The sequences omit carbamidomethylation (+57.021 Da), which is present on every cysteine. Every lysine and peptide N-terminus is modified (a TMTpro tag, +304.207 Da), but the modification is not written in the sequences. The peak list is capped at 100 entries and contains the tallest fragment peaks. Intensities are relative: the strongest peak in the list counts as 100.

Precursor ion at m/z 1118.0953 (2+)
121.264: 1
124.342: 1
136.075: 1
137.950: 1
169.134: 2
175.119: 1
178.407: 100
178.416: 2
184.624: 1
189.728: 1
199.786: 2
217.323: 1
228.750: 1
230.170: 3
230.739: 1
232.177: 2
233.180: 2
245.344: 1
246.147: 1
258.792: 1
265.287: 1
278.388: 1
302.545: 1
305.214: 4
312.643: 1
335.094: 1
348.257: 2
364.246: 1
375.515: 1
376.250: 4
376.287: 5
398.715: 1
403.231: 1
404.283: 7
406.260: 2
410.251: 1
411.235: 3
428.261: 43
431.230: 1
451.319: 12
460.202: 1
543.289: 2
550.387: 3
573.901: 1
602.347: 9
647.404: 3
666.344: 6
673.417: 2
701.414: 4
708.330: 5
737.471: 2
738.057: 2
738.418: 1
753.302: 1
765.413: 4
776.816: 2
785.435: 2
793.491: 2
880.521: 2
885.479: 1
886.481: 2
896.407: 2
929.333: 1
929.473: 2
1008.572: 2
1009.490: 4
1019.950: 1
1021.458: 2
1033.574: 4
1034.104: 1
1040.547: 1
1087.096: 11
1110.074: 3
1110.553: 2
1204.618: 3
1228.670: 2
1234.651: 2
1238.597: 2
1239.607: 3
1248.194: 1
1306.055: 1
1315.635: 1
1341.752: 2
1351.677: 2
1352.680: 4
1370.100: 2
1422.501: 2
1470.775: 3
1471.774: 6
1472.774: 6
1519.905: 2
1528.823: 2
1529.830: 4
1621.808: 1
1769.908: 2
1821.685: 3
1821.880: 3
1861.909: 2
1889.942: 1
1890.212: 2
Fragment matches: [(136.08, "immonium Y"), (305.21, "whole tag"), (376.29, "a1"), (404.28, "b1"), (451.32, "y1"), (550.39, "y2"), (602.35, "b3-CH4SO"), (666.34, "b3"), (701.41, "b4-CH4SO"), (765.41, "b4"), (793.49, "y4"), (880.52, "y5"), (1040.55, "y6"), (1470.78, "y10"), (1621.81, "b12-CH4SO")]
Matches:
  VM[Oxidation]DVPGLYCSGWVK [probable, 90%]
PTMs: oxidation on M2 | Chemical formula: C89[13C]14H161N19[15N]4O27S2 | Calculated mass: 2234.1725 Da | Precursor error: +1.6 ppm | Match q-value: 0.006 | Protein's organism: Homo sapiens | Precursor neutral mass: 2234.176 Da

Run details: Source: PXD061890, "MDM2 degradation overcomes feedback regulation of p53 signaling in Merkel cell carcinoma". Taxon: Homo sapiens. For digestion, trypsin was used. Instrument: Orbitrap Fusion Lumos (fragmentation by HCD).